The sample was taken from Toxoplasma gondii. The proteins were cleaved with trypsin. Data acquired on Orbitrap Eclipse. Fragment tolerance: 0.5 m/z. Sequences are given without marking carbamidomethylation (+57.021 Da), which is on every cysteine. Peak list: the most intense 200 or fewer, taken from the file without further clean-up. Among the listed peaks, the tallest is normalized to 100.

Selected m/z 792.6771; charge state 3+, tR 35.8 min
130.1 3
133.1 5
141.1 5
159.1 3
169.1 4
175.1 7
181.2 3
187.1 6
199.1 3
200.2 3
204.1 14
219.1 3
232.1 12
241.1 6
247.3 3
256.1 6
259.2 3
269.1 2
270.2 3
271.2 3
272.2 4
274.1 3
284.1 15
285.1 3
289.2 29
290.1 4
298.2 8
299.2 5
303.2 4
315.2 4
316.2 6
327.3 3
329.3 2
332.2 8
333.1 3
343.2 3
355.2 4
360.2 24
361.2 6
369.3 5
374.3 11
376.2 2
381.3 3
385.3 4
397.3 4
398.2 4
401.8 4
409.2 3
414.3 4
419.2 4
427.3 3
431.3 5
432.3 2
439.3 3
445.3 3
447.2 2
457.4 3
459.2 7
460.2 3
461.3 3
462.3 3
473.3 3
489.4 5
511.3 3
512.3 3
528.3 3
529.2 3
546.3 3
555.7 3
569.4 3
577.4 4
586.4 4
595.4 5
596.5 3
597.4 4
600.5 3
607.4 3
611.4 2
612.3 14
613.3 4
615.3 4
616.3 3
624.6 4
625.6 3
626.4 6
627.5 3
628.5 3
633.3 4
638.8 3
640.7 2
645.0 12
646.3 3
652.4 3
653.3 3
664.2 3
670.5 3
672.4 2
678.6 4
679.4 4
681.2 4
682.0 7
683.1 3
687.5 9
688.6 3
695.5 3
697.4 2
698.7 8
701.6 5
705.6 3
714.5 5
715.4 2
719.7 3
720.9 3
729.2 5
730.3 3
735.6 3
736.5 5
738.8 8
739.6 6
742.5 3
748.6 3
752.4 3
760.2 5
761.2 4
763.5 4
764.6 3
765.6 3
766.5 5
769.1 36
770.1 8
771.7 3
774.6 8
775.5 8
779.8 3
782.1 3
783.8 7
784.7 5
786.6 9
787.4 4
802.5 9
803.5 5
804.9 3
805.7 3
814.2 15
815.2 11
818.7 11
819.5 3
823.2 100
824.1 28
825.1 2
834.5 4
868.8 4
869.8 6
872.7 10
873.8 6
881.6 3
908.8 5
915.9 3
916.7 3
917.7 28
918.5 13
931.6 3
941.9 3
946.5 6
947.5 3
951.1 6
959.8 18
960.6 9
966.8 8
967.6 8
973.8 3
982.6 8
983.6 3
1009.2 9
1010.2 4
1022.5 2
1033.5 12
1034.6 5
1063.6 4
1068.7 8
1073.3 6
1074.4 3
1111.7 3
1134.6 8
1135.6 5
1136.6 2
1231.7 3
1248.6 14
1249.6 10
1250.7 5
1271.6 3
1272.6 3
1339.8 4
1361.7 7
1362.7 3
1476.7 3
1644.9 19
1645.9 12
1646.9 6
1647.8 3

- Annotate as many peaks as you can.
  y1 (175.1), y3 (303.2), y4 (374.3), y5 (489.4), y6 (626.4), y8 (946.5), y9 (1033.5), y10 (1134.6), y11 (1248.6), y12 (1361.7), y13 (1476.7), y14++ (774.6), y15 (1644.9), y15++ (823.2), y16++ (872.7), y18++ (959.8), y19++ (1009.2), b2 (232.1), b3 (289.2), b4 (360.2), b5 (459.2), b6 (546.3), b7 (633.3), b6-H2O (528.3), a1 (133.1), a2 (204.1), b4 M+1 (361.2), y6 M+1 (627.5), y8 M+1 (947.5), y9 M+1 (1034.6), y10 M+1 (1135.6), y11 M+1 (1249.6), y12 M+1 (1362.7), y15 M+1 (1645.9)

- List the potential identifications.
  1. CAGAVSSVPADINTSCCHDAGAR [99%]

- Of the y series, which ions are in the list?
  y1, y3, y4, y5, y6, y8, y9, y10, y11, y12, y13, y14, y15, y16, y18 and y19.

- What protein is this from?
  SAG-related sequence SRS33 (SRS33, A0A125YFH2), residues 144 to 166.

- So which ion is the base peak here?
  m/z 823.2 is due to y15++, that is, the last 15 residues (PADINTSCCHDAGAR), charge 2+.